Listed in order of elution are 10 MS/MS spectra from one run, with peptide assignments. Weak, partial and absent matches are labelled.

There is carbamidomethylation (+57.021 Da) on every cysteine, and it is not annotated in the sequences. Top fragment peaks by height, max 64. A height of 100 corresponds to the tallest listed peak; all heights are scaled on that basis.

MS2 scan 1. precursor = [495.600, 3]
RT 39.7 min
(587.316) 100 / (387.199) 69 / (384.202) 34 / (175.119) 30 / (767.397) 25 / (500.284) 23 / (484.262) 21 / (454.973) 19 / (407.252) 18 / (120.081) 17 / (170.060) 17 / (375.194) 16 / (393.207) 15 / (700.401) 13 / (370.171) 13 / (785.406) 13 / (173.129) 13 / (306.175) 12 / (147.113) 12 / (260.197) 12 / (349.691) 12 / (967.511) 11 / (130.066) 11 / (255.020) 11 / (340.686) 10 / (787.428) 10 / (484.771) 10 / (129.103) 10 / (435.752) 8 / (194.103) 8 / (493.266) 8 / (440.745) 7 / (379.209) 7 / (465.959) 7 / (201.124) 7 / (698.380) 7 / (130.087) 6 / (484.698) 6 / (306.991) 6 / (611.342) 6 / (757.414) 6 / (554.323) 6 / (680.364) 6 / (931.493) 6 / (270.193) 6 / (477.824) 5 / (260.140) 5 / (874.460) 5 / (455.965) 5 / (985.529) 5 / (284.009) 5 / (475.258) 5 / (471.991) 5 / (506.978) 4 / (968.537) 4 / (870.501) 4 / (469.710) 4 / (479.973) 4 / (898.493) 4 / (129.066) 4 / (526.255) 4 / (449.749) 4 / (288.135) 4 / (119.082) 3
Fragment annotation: 175.119 -> y1 +R | 387.199 -> y3 +PD | 194.103 -> y3^2 | 500.284 -> y4 +L | 587.316 -> y5 +S | 700.401 -> y6 +L | 787.428 -> y7 +S | 874.460 -> y8 +S | 931.493 -> y9 +G | 270.193 -> b2 +LR | 407.252 -> b3 +H | 554.323 -> b4 +F | 611.342 -> b5 +G | 306.175 -> b5^2 | 698.380 -> b6 +S | 349.691 -> b6^2 | 785.406 -> b7 +S | 393.207 -> b7^2 | 898.493 -> b8 +L | 449.749 -> b8^2 | 985.529 -> b9 +S | 493.266 -> b9^2 | 370.171 -> y3-17 | 680.364 -> b6-18 | 340.686 -> b6-18^2 | 767.397 -> b7-18 | 384.202 -> b7-18^2 | 440.745 -> b8-18^2 | 967.511 -> b9-18 | 484.262 -> b9-18^2 | 757.414 -> a7 | 870.501 -> a8 | 173.129 -> internal SL-28 | 201.124 -> internal SL | 120.081 -> imm(F)
Plausible peptides:
  LRHFGSSLSLPDR, 90%
Calculated monoisotopic mass: 1483.7896 Da
Protein's organism: Homo sapiens

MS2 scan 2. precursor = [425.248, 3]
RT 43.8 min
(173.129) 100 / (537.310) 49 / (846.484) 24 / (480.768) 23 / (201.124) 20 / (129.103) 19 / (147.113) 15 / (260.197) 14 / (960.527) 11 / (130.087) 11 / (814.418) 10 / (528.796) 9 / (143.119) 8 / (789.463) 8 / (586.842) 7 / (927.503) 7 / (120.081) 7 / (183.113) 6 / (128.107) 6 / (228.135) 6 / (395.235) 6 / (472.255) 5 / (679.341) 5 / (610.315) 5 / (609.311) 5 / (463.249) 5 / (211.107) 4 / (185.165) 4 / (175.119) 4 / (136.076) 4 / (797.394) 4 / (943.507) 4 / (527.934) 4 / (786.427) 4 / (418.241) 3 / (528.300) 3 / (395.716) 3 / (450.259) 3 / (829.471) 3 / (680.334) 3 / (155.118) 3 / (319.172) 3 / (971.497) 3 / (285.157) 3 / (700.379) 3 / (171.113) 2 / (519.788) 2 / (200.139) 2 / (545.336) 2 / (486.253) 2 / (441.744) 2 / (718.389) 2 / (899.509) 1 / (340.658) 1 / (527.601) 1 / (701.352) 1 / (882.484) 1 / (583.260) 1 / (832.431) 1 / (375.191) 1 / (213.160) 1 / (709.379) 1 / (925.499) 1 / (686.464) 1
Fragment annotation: 147.113 -> y1 +K | 260.197 -> y2 +L | 545.336 -> y4 +RE | 789.463 -> y6 +PF | 395.235 -> y6^2 | 846.484 -> y7 +G | 960.527 -> y8 +N | 480.768 -> y8^2 | 537.310 -> y9^2 +L | 586.842 -> y10^2 +V | 201.124 -> b2 +TV | 129.103 -> y1-18 | 130.087 -> y1-17 | 943.507 -> y8-17 | 472.255 -> y8-17^2 | 528.300 -> y9-18^2 | 528.796 -> y9-17^2 | 183.113 -> b2-18 | 173.129 -> a2 | 185.165 -> internal VL-28 | 200.139 -> internal LN-28 | 213.160 -> internal VL | 228.135 -> internal LN | 285.157 -> internal LNG | 120.081 -> imm(F)
Plausible peptides:
  TVLNGPFRELK, 99%
Calculated monoisotopic mass: 1272.7190 Da
Protein's organism: Homo sapiens

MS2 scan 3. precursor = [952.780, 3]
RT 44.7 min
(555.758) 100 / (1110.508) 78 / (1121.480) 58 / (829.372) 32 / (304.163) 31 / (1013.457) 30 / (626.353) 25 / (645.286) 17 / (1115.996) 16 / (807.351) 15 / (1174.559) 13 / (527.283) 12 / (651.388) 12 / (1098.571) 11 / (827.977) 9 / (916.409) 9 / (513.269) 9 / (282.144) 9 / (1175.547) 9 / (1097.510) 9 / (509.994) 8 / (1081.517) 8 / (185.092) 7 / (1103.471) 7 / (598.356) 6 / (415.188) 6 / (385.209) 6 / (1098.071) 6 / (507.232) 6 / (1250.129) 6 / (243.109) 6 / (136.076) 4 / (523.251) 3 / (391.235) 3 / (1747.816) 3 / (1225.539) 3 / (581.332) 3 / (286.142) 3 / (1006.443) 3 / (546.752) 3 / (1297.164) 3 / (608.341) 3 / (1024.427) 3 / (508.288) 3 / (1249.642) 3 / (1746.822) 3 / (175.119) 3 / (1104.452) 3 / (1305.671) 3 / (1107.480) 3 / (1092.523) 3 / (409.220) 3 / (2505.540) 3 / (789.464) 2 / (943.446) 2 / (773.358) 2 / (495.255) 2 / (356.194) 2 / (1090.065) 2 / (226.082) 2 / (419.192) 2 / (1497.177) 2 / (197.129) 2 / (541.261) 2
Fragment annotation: 175.119 -> y1 +R | 304.163 -> y2 +E | 419.192 -> y3 +D | 645.286 -> y5 +PE | 829.372 -> y7 +PS | 415.188 -> y7^2 | 916.409 -> y8 +S | 1013.457 -> y9 +P | 507.232 -> y9^2 | 1110.508 -> y10 +P | 555.758 -> y10^2 | 1225.539 -> y11 +D | 1115.996 -> y21^2 | 385.209 -> b4 | 626.353 -> b7 +LGA | 1746.822 -> b18 | 546.752 -> y10-18^2 | 1107.480 -> y21-17^2 | 608.341 -> b7-18 | 598.356 -> a7 | 185.092 -> internal PS | 282.144 -> internal PPS | 286.142 -> internal GLD | 541.261 -> internal PPSGTT | 136.076 -> imm(Y) | 1747.816 -> b18 13C
Plausible peptides:
  VGLDLGAPPSGTTSYSQDPPSPSPEDER, 90%
Calculated monoisotopic mass: 2855.3097 Da
Protein's organism: Homo sapiens

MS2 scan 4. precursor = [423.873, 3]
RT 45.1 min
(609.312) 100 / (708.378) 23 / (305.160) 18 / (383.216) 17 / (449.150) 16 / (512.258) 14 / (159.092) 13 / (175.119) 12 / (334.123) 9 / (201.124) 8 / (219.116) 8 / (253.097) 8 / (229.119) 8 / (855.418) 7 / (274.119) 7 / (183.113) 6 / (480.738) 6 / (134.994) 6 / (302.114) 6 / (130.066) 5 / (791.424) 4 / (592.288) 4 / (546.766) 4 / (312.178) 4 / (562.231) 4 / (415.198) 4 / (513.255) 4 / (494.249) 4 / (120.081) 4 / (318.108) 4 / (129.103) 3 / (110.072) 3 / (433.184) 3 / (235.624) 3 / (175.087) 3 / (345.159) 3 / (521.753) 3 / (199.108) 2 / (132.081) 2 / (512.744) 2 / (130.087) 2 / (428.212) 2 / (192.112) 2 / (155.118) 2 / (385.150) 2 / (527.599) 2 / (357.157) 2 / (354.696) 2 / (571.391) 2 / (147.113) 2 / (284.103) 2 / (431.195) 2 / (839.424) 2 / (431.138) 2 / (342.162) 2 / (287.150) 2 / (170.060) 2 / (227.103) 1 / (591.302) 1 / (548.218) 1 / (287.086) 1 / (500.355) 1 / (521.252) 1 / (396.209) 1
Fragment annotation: 175.119 -> y1 +R | 312.178 -> y2 +H | 383.216 -> y3 +A | 192.112 -> y3^2 | 512.258 -> y4 +E | 609.312 -> y5 +P | 305.160 -> y5^2 | 708.378 -> y6 +V | 354.696 -> y6^2 | 855.418 -> y7 +M[+15.9949] | 428.212 -> y7^2 | 521.252 -> y8^2 +W | 229.119 -> b2 +ID | 415.198 -> b3 +W | 562.231 -> b4 +M[+15.9949] | 494.249 -> y4-18 | 591.302 -> y5-18 | 592.288 -> y5-17 | 396.209 -> y7-64^2 | 201.124 -> a2 | 199.108 -> internal PE-28 | 227.103 -> internal PE | 274.119 -> internal DW-28 | 302.114 -> internal DW | 334.123 -> internal WM[+15.9949] | 449.150 -> internal DWM[+15.9949] | 548.218 -> internal DWM[+15.9949]V | 110.072 -> imm(H) | 159.092 -> imm(W)
Plausible peptides:
  IDWM[+15.9949]VPEAHR, 99%
Calculated monoisotopic mass: 1268.5972 Da
Protein's organism: Homo sapiens

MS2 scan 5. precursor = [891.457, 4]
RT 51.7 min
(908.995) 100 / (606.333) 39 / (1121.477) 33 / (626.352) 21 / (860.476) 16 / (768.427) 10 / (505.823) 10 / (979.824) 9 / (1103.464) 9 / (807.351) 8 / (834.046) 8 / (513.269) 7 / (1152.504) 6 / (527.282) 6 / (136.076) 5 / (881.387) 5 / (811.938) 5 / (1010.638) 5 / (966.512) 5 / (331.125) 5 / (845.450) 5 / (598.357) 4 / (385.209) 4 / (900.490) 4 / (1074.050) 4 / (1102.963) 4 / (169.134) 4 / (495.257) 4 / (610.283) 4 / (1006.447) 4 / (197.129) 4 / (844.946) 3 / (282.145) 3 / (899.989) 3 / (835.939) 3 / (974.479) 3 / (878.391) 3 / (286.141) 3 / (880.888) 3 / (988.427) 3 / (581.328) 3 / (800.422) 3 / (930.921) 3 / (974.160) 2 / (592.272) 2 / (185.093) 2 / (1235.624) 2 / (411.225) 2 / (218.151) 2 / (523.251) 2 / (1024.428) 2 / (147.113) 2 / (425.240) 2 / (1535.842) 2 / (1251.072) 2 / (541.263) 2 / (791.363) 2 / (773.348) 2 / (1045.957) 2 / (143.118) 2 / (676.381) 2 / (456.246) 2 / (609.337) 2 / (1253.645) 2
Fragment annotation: 147.113 -> y1 +K | 218.151 -> y2 +A | 1010.638 -> y9 | 505.823 -> y9^2 | 676.381 -> y12^2 +PED | 1535.842 -> y14 +PS | 768.427 -> y14^2 | 811.938 -> y15^2 +S | 860.476 -> y16^2 +P | 908.995 -> y17^2 +P | 606.333 -> y17^3 | 966.512 -> y18^2 +D | 1074.050 -> y20^2 +SQ | 979.824 -> y28^3 | 385.209 -> b4 | 626.352 -> b7 +LGA | 1253.645 -> b14 | 899.989 -> y17-18^2 | 900.490 -> y17-17^2 | 1235.624 -> b14-18 | 598.357 -> a7 | 185.093 -> internal PS | 282.145 -> internal PPS | 286.141 -> internal GLD | 331.125 -> internal SQD | 541.263 -> internal PPSGTT | 136.076 -> imm(Y)
Plausible peptides:
  VGLDLGAPPSGTTSYSQDPPSPSPEDERLPLALAK, 90%
Calculated monoisotopic mass: 3561.7839 Da
Protein's organism: Homo sapiens

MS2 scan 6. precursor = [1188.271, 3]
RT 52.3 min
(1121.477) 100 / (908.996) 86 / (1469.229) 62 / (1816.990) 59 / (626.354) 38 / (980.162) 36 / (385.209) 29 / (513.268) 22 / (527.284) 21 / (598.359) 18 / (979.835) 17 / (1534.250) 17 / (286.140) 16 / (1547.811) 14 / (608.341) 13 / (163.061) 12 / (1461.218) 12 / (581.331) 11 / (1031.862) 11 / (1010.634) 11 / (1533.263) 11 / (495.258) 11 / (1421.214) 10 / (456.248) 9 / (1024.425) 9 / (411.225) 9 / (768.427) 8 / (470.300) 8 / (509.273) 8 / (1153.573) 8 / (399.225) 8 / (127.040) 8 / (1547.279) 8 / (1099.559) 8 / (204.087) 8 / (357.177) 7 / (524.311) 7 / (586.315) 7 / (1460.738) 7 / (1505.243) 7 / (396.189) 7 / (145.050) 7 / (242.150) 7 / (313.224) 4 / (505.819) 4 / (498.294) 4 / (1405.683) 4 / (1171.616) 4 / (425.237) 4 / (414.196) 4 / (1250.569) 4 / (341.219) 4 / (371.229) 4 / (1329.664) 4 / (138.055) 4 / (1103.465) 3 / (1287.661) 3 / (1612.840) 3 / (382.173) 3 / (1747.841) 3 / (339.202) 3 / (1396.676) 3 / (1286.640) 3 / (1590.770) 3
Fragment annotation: 1010.634 -> y9 | 505.819 -> y9^2 | 768.427 -> y14^2 | 1816.990 -> y17 +PPS | 908.996 -> y17^2 | 1469.229 -> y28^2 | 1533.263 -> y30^2 +GA | 385.209 -> b4 | 498.294 -> b5 +L | 626.354 -> b7 +GA | 313.224 -> y3-18 | 608.341 -> b7-18 | 470.300 -> a5 | 598.359 -> a7 | 242.150 -> internal LGA | 286.140 -> internal GLD | 339.202 -> internal LGAP | 357.177 -> internal DLGA | 399.225 -> internal GLDL
Plausible peptides:
  VGLDLGAPPSGTTSYSQDPPSPSPEDERLPLALAK, 60%
  something else, 40%

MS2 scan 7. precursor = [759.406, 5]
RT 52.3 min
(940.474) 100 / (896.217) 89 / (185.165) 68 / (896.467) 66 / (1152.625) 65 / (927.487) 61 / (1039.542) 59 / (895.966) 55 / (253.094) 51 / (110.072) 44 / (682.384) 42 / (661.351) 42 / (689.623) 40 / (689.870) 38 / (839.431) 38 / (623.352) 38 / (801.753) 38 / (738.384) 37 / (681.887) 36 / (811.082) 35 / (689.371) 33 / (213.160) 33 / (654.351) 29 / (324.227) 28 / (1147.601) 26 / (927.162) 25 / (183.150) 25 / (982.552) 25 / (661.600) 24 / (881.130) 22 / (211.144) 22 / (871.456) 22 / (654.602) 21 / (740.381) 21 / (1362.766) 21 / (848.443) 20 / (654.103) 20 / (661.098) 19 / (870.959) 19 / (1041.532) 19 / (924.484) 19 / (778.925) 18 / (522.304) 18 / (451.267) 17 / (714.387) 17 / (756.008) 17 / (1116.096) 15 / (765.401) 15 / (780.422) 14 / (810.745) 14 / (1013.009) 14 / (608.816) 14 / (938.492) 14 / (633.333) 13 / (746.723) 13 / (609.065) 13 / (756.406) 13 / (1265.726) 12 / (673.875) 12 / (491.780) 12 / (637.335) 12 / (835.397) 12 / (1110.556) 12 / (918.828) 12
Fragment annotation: 451.267 -> y3 +YLR | 522.304 -> y4 +A | 623.352 -> y5 +T | 738.384 -> y6 +D | 839.431 -> y7 +T | 940.474 -> y8 +T | 1039.542 -> y9 +V | 1152.625 -> y10 +L | 1265.726 -> y11 +L | 1362.766 -> y12 +P | 681.887 -> y12^2 | 778.925 -> y14^2 +GH | 780.422 -> y21^3 | 213.160 -> b2 +VL | 982.552 -> b8 | 491.780 -> b8^2 | 1147.601 -> b20^2 | 765.401 -> b20^3 | 811.082 -> b21^3 +H | 881.130 -> b23^3 +PL | 918.828 -> b24^3 +L | 661.351 -> b11-18^2 | 1110.556 -> b19-17^2 | 185.165 -> a2 | 756.008 -> p-17^5 | 183.150 -> internal PL-28 | 211.144 -> internal PL | 253.094 -> internal DH | 324.227 -> internal PLL | 110.072 -> imm(H) | 682.384 -> y12^2 13C
Plausible peptides:
  VLTFIRDHPLM[+15.9949]DRPVFPADGHPLLVTTDTAYLR, 90%
Calculated monoisotopic mass: 3791.9821 Da
Protein's organism: Homo sapiens

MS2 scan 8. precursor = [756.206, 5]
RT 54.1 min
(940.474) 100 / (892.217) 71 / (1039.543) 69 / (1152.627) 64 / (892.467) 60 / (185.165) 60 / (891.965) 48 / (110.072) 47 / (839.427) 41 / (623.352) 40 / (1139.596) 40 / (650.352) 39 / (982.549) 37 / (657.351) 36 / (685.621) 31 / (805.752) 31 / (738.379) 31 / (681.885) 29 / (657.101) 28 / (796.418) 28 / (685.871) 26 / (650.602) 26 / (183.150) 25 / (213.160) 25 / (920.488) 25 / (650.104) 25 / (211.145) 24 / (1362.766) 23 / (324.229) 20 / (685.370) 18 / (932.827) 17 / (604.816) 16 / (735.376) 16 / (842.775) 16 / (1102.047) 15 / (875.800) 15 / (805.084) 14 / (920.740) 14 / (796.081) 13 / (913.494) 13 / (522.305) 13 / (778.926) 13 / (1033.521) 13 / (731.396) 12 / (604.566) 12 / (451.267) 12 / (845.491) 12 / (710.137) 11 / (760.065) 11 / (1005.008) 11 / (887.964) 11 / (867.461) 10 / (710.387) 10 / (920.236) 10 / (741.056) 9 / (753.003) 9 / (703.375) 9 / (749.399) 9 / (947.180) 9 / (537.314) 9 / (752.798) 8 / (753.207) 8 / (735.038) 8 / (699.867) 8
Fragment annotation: 451.267 -> y3 +YLR | 522.305 -> y4 +A | 623.352 -> y5 +T | 738.379 -> y6 +D | 839.427 -> y7 +T | 940.474 -> y8 +T | 1039.543 -> y9 +V | 1152.627 -> y10 +L | 1362.766 -> y12 +PL | 681.885 -> y12^2 | 778.926 -> y14^2 +GH | 920.488 -> y17^2 +PAD | 213.160 -> b2 +VL | 845.491 -> b7 | 982.549 -> b8 +H | 741.056 -> b19^3 | 1139.596 -> b20^2 +G | 760.065 -> b20^3 | 805.752 -> b21^3 +H | 875.800 -> b23^3 +PL | 913.494 -> b24^3 +L | 185.165 -> a2 | 752.798 -> p-17^5 | 183.150 -> internal PL-28 | 211.145 -> internal PL | 324.229 -> internal PLL | 110.072 -> imm(H) | 753.003 -> p-17^5 13C | 753.207 -> p-17^5 13C2
Plausible peptides:
  VLTFIRDHPLMDRPVFPADGHPLLVTTDTAYLR, 90%
Calculated monoisotopic mass: 3775.9872 Da
Protein's organism: Homo sapiens

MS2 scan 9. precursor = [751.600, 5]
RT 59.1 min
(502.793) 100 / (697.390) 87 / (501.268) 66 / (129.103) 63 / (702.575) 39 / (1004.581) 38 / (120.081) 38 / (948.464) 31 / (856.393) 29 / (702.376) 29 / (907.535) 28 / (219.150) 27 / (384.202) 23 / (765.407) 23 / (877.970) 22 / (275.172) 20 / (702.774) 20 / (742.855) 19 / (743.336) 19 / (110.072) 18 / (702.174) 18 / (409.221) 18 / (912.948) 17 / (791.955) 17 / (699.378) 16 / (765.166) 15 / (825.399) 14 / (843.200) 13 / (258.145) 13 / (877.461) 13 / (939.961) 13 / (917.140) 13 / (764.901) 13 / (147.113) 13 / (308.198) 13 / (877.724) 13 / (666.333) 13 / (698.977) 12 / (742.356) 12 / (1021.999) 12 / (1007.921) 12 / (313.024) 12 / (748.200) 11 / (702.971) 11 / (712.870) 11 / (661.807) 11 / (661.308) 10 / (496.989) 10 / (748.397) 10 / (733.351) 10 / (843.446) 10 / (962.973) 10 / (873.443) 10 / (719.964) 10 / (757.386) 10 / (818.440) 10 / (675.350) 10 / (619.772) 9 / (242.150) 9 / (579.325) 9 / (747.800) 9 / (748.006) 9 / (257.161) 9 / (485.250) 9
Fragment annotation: 147.113 -> y1 +K | 275.172 -> y2 +Q | 501.268 -> y4 +PE | 697.390 -> y6 +PV | 907.535 -> y8 +PI | 1004.581 -> y9 +P | 502.793 -> y9^2 | 791.955 -> y14^2 | 702.174 -> y31^5 | 384.202 -> b3 +FVH | 485.250 -> b4 +T | 661.308 -> b12^2 | 912.948 -> b16^2 | 948.464 -> b17^2 +A | 1021.999 -> b18^2 +F | 757.386 -> b20^3 +KV | 917.140 -> b24^3 | 129.103 -> y1-18 | 257.161 -> y2-18 | 258.145 -> y2-17 | 219.150 -> a2 | 747.800 -> p-18^5 | 242.150 -> internal QL | 308.198 -> internal PPI | 110.072 -> imm(H) | 120.081 -> imm(F) | 661.807 -> b12^2 13C | 702.376 -> y31^5 13C | 702.575 -> y31^5 13C2 | 702.774 -> y31^5 13C3 | 748.006 -> p-18^5 13C | 748.200 -> p-18^5 13C2 | 748.397 -> p-18^5 13C3
Plausible peptides:
  FVHTSFHGVGHDYVQLAFKVFGFKPPIPVPEQK isolated at M+1, 90%
Calculated monoisotopic mass: 3751.9667 Da
Protein's organism: Homo sapiens

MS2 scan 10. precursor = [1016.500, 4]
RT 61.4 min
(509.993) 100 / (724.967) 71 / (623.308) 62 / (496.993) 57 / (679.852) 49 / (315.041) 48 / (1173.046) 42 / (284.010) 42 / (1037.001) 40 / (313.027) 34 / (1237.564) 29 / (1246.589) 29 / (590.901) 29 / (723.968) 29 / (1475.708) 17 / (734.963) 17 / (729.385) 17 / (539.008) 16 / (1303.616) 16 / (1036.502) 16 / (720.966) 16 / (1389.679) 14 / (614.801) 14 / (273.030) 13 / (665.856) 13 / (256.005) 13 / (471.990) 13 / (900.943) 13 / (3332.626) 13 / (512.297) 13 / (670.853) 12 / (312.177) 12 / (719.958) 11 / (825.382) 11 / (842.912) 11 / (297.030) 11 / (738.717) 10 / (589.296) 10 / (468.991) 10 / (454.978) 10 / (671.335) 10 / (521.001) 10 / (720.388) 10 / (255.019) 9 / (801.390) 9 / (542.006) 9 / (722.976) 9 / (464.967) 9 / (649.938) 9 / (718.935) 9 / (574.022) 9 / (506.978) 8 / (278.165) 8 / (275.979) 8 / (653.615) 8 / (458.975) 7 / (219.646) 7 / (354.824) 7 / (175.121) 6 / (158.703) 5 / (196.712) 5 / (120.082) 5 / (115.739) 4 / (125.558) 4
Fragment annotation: 175.121 -> y1 +R | 312.177 -> y2 +H | 512.297 -> y4 +TV | 1475.708 -> y13 | 1037.001 -> y19^2 | 1303.616 -> y24^2 | 623.308 -> b11^2 | 679.852 -> b12^2 +L | 729.385 -> b13^2 +V | 614.801 -> b11-17^2 | 670.853 -> b12-18^2 | 671.335 -> b12-17^2 | 720.388 -> b13-18^2 | 120.082 -> imm(F)
Plausible peptides:
  QVFAENKDEIALVLFGTDGTDNPLSGGDQYQN[+0.9840]ITVHR, 15%
  QVFAENKDEIALVLFGTDGTDNPLSGGDQ[+0.9840]YQNITVHR, 15%
  QVFAENKDEIALVLFGTDGTDNPLSGGDQYQ[+0.9840]NITVHR, 15%
  QVFAENKDEIALVLFGTDGTDNPLSGGDQYQNITVHR isolated at M+1, 10%
  something else, 45%

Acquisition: Sample: Homo sapiens. Proteolysis: trypsin. The data were collected using HCD fragmentation.